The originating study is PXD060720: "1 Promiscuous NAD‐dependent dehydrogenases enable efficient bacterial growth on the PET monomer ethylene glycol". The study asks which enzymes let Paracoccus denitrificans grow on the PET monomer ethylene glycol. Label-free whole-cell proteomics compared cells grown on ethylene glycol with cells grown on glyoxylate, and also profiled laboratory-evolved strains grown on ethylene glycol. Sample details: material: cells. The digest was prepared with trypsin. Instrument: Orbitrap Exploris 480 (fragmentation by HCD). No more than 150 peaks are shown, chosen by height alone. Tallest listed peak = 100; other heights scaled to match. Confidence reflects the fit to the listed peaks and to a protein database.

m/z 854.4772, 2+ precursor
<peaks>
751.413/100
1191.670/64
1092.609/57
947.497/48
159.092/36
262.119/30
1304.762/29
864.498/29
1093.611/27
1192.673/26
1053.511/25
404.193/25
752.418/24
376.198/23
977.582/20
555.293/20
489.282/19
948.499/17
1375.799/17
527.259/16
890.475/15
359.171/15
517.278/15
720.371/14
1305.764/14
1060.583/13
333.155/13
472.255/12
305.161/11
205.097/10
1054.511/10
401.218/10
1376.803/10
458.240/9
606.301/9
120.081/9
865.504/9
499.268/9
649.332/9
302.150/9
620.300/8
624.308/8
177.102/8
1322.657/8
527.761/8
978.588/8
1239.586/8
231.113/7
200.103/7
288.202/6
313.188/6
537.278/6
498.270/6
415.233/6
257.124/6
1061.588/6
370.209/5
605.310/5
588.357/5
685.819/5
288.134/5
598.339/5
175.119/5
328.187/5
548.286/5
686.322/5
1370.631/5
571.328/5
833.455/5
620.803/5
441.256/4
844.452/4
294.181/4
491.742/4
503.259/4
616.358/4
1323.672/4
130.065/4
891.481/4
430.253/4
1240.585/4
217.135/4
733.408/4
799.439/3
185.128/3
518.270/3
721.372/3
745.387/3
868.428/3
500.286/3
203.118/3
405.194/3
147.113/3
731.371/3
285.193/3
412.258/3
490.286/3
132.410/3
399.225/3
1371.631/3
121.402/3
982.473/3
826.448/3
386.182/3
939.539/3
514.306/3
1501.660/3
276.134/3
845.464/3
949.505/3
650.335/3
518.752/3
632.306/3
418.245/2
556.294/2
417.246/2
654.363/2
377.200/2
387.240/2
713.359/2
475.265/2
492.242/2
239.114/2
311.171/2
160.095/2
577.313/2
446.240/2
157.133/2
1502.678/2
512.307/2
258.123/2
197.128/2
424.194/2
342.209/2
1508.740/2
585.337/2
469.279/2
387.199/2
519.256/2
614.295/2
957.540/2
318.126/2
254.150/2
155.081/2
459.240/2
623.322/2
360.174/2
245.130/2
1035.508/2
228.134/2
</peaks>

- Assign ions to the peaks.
  y1 147.113, y2 294.181, y4 498.270, y5 555.293, y6 654.363, y7 751.413, y8 864.498, y9 977.582, y10 1092.609, y11 1191.670, y12 1304.762, y13 1375.799, b2 205.097, b3 262.119, b4 333.155, b5 404.193, b6 517.278, b8 731.371, b9 844.452, b10 957.540, b5-18 386.182, b6-18 499.268, b7-18 598.339, b8-18 713.359, b9-18 826.448, b10-18 939.539, a2 177.102, a4 305.161, a5 376.198, a6 489.282, internal AL-28 157.133, internal AL 185.128, internal PV 197.128, internal GAA 200.103, internal PVG 254.150, internal FGA 276.134, internal PVGG 311.171, internal GAAL 313.188, internal LVD 328.187, internal ALVD 399.225, internal PVGGF 458.240, internal PVGGFF 605.310, imm F 120.081, a5+i 377.200, b5+i 405.194, internal PVGGF+i 459.240, a6+i 490.286, y5+i 556.294, y7+i 752.418, y8+i 865.504, y9+i 978.588, y10+i 1093.611, y11+i 1192.673, y12+i 1305.764, y13+i 1376.803

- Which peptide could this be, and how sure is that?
  GFGAALVDLLPVGGFFK - confident, 99%
Another precursor seems to contribute: HTGGAISPFNAWMMLGGLATMELR, 3+, precursor 854.42. Ions: y1 175.119, b2 239.114, y2 288.202, y3 417.246, b5 424.194, b6 537.278, y4 548.286, b7 624.308, y5 649.332, y6 720.371, y7 833.455, b9 868.428, y8 890.475, y9 947.497, b10 982.473, b11 1053.511, y10 1060.583, b12 1239.586, y12 1322.657, b13 1370.631, y13 1508.740